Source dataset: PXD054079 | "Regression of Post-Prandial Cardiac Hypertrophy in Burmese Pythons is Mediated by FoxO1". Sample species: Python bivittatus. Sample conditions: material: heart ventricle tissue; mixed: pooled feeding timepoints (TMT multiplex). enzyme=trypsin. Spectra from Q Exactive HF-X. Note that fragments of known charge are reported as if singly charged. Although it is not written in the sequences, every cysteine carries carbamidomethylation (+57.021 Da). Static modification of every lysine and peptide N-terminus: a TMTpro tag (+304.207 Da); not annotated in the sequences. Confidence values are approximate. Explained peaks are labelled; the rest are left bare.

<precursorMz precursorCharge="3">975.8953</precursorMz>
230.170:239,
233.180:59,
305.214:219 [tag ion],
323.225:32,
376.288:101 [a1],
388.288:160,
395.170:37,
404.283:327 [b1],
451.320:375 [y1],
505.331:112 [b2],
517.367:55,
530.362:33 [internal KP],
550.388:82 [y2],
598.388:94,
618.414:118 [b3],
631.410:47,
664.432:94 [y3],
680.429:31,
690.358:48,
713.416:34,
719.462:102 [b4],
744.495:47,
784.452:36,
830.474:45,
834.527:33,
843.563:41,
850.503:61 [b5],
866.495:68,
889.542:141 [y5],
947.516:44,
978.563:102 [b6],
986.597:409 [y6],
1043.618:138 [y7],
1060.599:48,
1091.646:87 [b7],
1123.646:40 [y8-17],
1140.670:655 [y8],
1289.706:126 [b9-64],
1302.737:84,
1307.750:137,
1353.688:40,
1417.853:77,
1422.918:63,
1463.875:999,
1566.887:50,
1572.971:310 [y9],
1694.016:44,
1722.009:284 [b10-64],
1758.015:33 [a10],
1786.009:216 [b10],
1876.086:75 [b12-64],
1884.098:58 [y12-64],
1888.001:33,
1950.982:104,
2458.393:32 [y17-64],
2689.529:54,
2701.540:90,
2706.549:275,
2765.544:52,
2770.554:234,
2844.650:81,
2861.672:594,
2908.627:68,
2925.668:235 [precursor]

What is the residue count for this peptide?
Residues: 18.

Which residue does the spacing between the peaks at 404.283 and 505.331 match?
Difference 101.048, in line with threonine (T) (residue mass 101.048).

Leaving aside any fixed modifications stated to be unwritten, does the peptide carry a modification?
Yes, it is modified: oxidation on M8.

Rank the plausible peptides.
VTITMQIM(ox)DKPGPPQNVK
Confidence: 99%

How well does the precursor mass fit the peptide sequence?
The theoretical value, m/z 975.8956, yields a relative error of -0.3 ppm.

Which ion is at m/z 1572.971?
m/z 1572.971, ion y9, the last 9 residues (KPGPPQNVK), charge 1+.

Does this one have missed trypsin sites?
None were missed.